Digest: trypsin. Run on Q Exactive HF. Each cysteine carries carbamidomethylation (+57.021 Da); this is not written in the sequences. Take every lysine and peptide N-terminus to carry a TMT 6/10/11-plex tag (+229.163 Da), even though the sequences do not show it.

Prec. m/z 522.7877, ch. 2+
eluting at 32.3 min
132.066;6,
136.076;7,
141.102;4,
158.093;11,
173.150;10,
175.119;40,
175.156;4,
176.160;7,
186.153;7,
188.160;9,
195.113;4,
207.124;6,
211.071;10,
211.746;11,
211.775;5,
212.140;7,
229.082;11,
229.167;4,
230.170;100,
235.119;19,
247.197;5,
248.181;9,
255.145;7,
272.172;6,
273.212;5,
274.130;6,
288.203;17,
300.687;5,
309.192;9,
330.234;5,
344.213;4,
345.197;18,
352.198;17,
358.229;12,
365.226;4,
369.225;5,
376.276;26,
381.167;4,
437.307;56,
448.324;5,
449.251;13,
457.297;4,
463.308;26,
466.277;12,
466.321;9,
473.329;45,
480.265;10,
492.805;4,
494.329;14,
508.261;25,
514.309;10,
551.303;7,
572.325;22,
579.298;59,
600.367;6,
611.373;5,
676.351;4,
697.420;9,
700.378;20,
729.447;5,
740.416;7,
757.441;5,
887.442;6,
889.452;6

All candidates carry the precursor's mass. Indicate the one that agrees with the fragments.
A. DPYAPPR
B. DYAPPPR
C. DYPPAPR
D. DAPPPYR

It is B, DYAPPPR. How many b and y ions match? 6 for A, 9 for B, 5 for C and 3 for D.

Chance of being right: 99%
Assigned peaks: 175.12: y1+, 272.17: y2+, 369.23: y3+, 466.28: y4+, 700.38: y6+, 345.20: b1+, 508.26: b2+, 579.30: b3+, 676.35: b4+, 158.09: y1-NH3+, 255.15: y2-NH3+, 352.20: y3-NH3+, 449.25: y4-NH3+, 480.27: a2+, 551.30: a3+, 136.08: imm. Y, 230.17: tag ion